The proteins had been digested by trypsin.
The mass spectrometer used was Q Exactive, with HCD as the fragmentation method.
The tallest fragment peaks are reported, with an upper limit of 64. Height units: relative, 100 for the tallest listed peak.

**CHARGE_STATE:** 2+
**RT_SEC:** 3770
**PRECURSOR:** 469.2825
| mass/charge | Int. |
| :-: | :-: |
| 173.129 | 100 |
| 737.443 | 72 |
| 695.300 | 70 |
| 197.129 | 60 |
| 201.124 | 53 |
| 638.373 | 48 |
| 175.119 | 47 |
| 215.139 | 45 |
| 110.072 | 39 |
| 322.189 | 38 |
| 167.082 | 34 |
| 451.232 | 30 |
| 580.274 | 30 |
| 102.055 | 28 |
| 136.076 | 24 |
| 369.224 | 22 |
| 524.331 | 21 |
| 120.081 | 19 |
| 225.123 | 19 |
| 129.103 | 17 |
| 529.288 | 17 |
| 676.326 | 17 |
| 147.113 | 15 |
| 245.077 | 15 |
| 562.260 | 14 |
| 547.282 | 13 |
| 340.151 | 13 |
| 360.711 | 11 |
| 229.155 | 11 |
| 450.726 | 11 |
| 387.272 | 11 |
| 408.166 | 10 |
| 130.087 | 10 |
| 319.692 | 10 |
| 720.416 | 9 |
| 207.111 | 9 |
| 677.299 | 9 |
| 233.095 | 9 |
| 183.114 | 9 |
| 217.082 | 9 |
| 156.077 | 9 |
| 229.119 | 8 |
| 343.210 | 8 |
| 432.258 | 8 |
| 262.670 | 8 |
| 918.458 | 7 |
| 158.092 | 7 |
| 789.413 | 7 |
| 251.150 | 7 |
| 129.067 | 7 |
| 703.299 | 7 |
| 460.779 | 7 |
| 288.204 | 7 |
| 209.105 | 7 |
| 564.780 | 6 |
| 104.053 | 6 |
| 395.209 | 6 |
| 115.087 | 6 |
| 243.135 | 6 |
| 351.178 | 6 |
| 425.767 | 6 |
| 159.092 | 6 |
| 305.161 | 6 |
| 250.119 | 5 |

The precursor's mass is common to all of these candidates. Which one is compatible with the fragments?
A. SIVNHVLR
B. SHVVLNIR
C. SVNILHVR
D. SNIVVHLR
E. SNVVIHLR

Option A, SIVNHVLR.

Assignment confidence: almost certain
Annotated peaks:
y1	175.12
y2	288.20
y3	387.27
y4	524.33
y4 2+	262.67
y5	638.37
y5 2+	319.69
y6	737.44
y6 2+	369.22
y7 2+	425.77
b2	201.12
y1-NH3	158.09
y6-NH3	720.42
y6-NH3 2+	360.71
b2-H2O	183.11
a2	173.13
VNH internal	351.18
imm(H)	110.07